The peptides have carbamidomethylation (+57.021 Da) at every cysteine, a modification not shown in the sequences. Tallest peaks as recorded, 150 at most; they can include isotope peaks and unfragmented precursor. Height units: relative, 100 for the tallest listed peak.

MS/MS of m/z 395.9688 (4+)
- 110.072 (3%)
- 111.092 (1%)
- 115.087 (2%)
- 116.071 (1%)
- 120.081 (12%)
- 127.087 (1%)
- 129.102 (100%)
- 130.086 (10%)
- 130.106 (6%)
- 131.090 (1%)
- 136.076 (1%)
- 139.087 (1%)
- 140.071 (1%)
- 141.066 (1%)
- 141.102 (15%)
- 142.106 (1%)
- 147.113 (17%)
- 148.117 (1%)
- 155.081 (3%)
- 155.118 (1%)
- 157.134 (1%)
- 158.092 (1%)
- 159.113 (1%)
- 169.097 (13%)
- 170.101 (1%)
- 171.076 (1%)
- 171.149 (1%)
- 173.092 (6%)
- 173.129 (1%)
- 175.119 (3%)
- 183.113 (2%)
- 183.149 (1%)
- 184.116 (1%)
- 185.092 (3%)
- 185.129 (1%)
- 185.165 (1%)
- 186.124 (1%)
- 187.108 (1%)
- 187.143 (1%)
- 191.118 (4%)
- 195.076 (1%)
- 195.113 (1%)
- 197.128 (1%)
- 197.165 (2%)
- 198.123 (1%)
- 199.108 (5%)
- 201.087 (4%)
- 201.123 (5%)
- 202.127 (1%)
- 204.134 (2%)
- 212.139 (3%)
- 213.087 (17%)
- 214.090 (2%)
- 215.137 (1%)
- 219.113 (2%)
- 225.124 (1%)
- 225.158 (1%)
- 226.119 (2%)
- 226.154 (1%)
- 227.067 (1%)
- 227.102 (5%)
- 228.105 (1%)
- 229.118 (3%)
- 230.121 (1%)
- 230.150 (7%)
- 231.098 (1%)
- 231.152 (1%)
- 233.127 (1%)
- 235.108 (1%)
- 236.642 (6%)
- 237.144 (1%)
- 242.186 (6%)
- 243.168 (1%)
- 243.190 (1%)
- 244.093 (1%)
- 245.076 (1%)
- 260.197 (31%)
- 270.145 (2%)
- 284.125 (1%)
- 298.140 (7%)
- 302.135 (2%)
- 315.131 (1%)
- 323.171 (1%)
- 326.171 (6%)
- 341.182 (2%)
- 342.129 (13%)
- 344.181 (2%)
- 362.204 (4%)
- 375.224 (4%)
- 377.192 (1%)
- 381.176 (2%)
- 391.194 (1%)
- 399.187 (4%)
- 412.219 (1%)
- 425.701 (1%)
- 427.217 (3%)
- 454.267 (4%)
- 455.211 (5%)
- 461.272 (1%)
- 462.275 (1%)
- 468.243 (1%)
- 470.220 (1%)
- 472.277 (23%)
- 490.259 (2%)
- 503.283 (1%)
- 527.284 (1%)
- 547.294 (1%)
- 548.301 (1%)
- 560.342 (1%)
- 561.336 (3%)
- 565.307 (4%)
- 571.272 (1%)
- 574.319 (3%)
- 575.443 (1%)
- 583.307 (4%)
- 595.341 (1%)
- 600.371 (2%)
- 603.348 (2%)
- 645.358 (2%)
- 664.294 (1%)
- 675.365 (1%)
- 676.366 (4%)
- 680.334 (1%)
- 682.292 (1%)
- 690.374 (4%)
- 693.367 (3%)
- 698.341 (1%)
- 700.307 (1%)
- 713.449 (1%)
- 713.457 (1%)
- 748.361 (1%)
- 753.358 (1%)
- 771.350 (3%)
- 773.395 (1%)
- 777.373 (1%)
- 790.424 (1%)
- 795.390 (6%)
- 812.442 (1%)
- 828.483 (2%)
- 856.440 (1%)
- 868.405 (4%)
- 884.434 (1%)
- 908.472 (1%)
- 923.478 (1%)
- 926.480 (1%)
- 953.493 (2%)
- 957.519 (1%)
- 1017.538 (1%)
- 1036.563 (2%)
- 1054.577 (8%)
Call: PAETKPEDLKPDLK (confidence 0.99)
Mods: none; Formula: C70H117N17O24; Calculated mass: 1579.8457 Da; Precursor mass error: +0.2 ppm; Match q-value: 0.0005; Measured neutral mass: 1579.846 Da; Order not fixed by the main ion series: P1-A2
Fragment matches:
147.113,y1
260.197,y2
375.224,y3
472.277,y4
236.642,y4^2
600.371,y5
713.457,y6
828.483,y7
957.519,y8
1054.577,y9
169.097,b2
298.140,b3
399.187,b4
527.284,b5
377.192,b7^2
868.405,b8
129.102,y1-H2O
130.086,y1-NH3
242.186,y2-H2O
243.168,y2-NH3
454.267,y4-H2O
1036.563,y9-H2O
381.176,b4-H2O
425.701,b8-H2O^2
141.102,a2
270.145,a3
284.125,internal AET-H2O
302.135,internal AET
326.171,internal PDL
341.182,internal KPD
342.129,internal PED
455.211,internal PEDL
583.307,internal PEDLK
130.106,y1-H2O iso1
131.090,y1-NH3 iso1
142.106,a2 iso1
148.117,y1 iso1
170.101,b2 iso1
237.144,y4^2 iso1
243.190,y2-H2O iso1

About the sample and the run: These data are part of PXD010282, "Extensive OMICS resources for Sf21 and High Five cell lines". Species in the dataset: Spodoptera frugiperda and Trichoplusia ni. Sample conditions: strain: Sf21; material: cells; extract: tryptic peptides, high pH reversed-phase prefractionated; method: MaxQuant Andromeda peak list, HCD FTMS. Enzymatic digestion was performed using trypsin. Charge deconvolution was applied to those fragments whose charge was readable.